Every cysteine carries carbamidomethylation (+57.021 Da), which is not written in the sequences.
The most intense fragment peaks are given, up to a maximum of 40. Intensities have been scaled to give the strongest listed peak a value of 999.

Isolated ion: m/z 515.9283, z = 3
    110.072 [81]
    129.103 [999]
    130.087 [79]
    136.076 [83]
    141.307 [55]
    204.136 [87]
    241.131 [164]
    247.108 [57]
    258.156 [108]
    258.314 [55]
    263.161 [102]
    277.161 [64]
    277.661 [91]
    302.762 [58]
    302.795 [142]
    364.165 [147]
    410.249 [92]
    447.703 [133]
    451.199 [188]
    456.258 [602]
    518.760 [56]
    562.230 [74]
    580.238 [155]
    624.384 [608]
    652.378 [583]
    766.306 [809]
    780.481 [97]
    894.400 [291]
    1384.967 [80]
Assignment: TRPTPVKGEESCGK
Conf.: confident, 99%
PTMs: only the fixed ones; Formula: C63H108N20O23S; Precursor neutral mass: 1544.763 Da; Order taken from the database: T1-R2, P3-T4, G8-E9, G13-K14
Identified fragments: 129.10 (y1-H2O), 130.09 (y1-NH3), 204.14 (y2), 241.13 (b2-NH3), 258.16 (b2), 277.16 (b5 2+), 364.17 (y3), 410.25 (b8-H2O 2+), 447.70 (y8 2+), 451.20 (y4), 456.26 (b4), 562.23 (y5-H2O), 580.24 (y5), 624.38 (a6), 652.38 (b6), 766.31 (y7), 780.48 (b7), 894.40 (y8)

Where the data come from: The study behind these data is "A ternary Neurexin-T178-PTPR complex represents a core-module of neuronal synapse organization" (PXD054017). The study's record names Mus musculus and Rattus norvegicus. Proteins were subjected to digestion with trypsin. MS/MS fragmentation: HCD.